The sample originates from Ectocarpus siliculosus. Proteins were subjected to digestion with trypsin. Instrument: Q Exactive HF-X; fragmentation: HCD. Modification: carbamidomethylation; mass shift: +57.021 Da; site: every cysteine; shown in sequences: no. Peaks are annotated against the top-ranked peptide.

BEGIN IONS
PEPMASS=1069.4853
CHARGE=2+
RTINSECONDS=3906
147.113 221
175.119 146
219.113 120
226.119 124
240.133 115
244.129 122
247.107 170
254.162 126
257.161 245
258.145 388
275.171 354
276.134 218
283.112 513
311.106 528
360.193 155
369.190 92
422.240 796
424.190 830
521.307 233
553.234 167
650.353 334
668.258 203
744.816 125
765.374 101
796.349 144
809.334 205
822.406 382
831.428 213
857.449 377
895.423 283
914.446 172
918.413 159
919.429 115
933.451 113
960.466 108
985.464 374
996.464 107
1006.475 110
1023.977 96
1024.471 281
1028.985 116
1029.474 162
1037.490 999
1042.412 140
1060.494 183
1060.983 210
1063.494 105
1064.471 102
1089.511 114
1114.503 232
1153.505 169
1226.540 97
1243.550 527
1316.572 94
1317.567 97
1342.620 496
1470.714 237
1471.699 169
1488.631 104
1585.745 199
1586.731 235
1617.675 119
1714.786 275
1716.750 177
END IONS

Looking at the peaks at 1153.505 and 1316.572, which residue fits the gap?
A difference of 163.067 is observed; it matches tyrosine (Y), residue mass 163.063.

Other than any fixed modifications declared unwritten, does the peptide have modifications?
Yes, the following: oxidation on M1 and deamidation on Q4.

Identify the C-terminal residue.
Lysine (K)

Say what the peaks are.
y1 (147.113), y2 (275.171), y3 (422.240), y4 (521.307), y5 (650.353), y6 (765.374), y7 (822.406), y8 (985.464), y9 (1114.503), y10 (1243.550), y11 (1342.620), y12 (1470.714), y13 (1585.745), y14 (1714.786), y15^2+ (914.446), b2 (311.106), b3 (424.190), b4 (553.234), b5 (668.258), b6 (796.349), b7 (895.423), b8 (1024.471), b9 (1153.505), b10 (1316.572), b12 (1488.631), b12^2+ (744.816), b13 (1617.675), b13^2+ (809.334), b14 (1716.750), y2-18 (257.161), y2-17 (258.145), y10-17 (1226.540), b2-64 (247.107), b3-64 (360.193), b7-64 (831.428), b8-64 (960.466), b9-64 (1089.511), a2 (283.112), p-64^2+ (1037.490), p-18^2+ (1060.494), p-17^2+ (1060.983), int DK (244.129), int FQ (276.134), b10 isotope (1317.567)

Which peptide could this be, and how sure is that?
M(ox)YIQ(deam)DKVEEYGDEVFQK
Estimated probability: 99%

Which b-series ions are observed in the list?
b2, b3, b4, b5, b6, b7, b8, b9, b10, b12, b13 and b14.

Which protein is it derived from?
ferredoxin--NADP(+) reductase (Esi_0112_0005, D8LCX8), residues 317 to 333.

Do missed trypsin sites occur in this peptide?
The sequence shows 1: after K6.